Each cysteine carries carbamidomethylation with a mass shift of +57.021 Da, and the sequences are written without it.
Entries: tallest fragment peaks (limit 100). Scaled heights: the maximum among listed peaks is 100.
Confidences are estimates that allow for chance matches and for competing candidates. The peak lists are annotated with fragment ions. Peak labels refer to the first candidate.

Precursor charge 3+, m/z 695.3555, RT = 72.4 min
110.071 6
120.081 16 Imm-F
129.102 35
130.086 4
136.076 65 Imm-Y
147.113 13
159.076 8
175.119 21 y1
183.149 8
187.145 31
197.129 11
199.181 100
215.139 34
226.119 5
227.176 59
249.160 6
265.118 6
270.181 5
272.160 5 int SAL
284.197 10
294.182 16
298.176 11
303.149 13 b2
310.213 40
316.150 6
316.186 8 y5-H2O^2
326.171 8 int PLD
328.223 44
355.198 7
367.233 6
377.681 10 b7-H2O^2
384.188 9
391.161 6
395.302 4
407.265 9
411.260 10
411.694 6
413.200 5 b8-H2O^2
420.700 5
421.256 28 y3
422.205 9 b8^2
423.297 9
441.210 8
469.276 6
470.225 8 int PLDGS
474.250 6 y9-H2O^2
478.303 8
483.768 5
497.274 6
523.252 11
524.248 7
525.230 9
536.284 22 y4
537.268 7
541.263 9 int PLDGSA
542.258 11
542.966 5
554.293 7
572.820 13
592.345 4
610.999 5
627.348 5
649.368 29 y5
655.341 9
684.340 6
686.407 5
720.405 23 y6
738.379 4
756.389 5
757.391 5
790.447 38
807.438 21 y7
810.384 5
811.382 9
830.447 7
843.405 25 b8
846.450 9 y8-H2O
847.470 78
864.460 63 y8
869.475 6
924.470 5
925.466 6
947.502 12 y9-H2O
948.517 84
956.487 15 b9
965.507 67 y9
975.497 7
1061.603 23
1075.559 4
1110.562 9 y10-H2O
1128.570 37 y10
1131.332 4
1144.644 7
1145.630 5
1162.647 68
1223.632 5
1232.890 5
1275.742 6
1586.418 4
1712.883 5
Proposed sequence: (+43.01)-MKPLDGSALYTGSALDFVR
Certainty: 98%
Not ruled out: none found
PTMs: carbamylation on the N-terminus; Formula: C92H146N24O29S; Monoisotopic mass: 2083.0408 Da; Bond coverage: 11 of 18; Taxon: Homo sapiens; Precursor neutral mass: 2083.045 Da; Stretches of unproven order: M1-K2, P3-A8, F17-V18

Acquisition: Sample: Homo sapiens. Conditions of this sample: clinical group: histologically normal; time: adult; material: prostate; extract: SDS-PAGE gel protein fractionation; method: gel fractionation, LTQ Orbitrap Elite; fraction: 05. The digestion used trypsin. The method of fragmentation was HCD.